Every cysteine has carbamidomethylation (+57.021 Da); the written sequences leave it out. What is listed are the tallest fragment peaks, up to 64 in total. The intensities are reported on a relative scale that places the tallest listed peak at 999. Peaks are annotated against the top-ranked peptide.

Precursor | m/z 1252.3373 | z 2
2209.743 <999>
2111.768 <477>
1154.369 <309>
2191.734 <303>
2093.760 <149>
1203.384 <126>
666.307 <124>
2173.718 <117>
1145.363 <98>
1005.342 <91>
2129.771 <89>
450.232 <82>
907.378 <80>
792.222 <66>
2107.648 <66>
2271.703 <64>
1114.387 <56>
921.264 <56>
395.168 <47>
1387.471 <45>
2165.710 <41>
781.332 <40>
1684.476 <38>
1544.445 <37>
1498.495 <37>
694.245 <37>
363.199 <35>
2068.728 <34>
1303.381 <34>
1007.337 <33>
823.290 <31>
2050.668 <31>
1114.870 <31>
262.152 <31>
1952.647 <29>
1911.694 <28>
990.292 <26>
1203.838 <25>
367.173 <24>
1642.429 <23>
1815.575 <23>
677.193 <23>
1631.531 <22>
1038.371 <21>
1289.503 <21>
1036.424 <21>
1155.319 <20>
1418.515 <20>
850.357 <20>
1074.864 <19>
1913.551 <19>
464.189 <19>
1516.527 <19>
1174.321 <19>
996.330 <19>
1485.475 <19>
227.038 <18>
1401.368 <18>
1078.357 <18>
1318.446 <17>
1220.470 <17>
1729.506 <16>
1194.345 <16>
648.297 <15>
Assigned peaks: 262.152: y2+ +SR | 363.199: y3+ +T | 450.232: y4+ +S | 666.307: y6+ +SE | 781.332: y7+ +D | 395.168: b4+ | 677.193: b6+ +S[+79.9663]D | 792.222: b7+ +D | 921.264: b8+ +E | 648.297: y6-H2O+ | 850.357: y8-H3PO4+ | 907.378: y9-H3PO4+ | 1036.424: y10-H3PO4+ | 1318.446: y12-H3PO4+ | 1729.506: y15-H3PO4+ | 464.189: b5-H3PO4+ | 694.245: b7-H3PO4+ | 823.290: b8-H3PO4+ | 990.292: b9-H3PO4+ | 367.173: a4+
Top hit: AEGHS[+79.9663]DDES[+79.9663]DS[+79.9663]EGS[+79.9663]DSESTSR 98%
Theoretical neutral mass: 2502.6660 Da
Error: -2.4 ppm
Share of listed intensity explained: 18%
Protein match: Serine/threonine-protein kinase 26 (STK26, Q9P289)
Position in protein: 296-316
Protein's organism: Homo sapiens
Measured neutral mass: 2502.660 Da
Order not shown by the fragments: A1-H4, S5-D6, S9-S14, S16-E17, S20-R21

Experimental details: Species of origin: Homo sapiens. The digestion used trypsin. Run on Q Exactive HF-X. Multiply charged fragments may be listed at their singly charged m/z, since the data were charge-deconvoluted.